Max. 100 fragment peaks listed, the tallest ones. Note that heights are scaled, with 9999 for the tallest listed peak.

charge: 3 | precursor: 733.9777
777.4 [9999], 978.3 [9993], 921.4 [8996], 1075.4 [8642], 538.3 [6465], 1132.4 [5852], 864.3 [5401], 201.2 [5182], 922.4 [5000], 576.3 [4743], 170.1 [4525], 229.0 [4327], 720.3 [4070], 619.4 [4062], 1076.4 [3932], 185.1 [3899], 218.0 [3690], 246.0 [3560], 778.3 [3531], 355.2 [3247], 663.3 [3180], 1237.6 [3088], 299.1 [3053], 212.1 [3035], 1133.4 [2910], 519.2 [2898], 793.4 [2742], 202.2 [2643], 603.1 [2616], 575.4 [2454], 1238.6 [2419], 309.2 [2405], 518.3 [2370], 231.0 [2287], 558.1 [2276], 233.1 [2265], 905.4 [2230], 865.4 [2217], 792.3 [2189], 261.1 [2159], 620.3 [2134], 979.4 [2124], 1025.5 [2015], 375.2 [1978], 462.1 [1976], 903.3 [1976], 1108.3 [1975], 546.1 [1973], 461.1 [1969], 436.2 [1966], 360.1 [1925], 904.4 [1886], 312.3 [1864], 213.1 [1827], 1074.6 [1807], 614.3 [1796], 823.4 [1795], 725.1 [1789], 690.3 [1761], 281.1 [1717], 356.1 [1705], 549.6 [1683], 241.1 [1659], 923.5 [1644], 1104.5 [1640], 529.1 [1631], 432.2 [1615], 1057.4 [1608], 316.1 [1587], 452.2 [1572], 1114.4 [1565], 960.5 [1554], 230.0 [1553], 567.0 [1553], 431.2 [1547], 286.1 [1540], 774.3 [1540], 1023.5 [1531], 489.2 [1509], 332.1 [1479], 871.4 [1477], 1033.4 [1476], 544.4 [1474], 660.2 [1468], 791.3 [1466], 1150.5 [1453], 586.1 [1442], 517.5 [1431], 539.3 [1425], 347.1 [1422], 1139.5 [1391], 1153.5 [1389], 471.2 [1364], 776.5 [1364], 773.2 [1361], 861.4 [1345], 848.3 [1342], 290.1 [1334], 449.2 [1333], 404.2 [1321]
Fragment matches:
* 185.1 = y1
* 218.0 = a2
* 229.0 = b2-NH3 or b5 2+
* 246.0 = b2
* 281.1 = y3-H2O
* 299.1 = y3
* 332.1 = a4 or y7 2+
* 360.1 = b4
* 462.1 = y4
* 519.2 = y5
* 538.3 = y13 2+
* 567.0 = y14 2+
* 576.3 = y6
* 663.3 = y7
* 720.3 = y8
* 774.3 = b9-NH3
* 777.4 = y9
* 778.3 = y9 M+1
* 791.3 = b9
* 864.3 = y10
* 865.4 = y10 M+1
* 903.3 = y11-H2O
* 905.4 = b10
* 921.4 = y11
* 922.4 = y11 M+1
* 978.3 = y12
* 979.4 = y12 M+1
* 1075.4 = y13
* 1076.4 = y13 M+1
* 1132.4 = y14
* 1133.4 = y14 M+1
ID: NMGGPYGGGNYGPGGSGGSGGYGGR[Label:13C(6)15N(4)] (0.99)
Mods: a heavy SILAC label on R25
Chemical formula: C84[13C]6H128N26[15N]4O33S
Error: +2.2 ppm
Share of listed intensity explained: 48%
Protein match: Heterogeneous nuclear ribonucleoproteins A2/B1 (HNRNPA2B1, P22626)
Species: Homo sapiens
Measured neutral mass: 2198.911 Da
Order taken from the database: N1-M2, P5-G9

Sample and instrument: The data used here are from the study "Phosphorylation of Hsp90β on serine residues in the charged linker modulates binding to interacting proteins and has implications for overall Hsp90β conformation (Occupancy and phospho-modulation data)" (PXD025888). Sample: Homo sapiens. The instrument in this experiment was Orbitrap Fusion. Fragment tolerance: 0.5 m/z.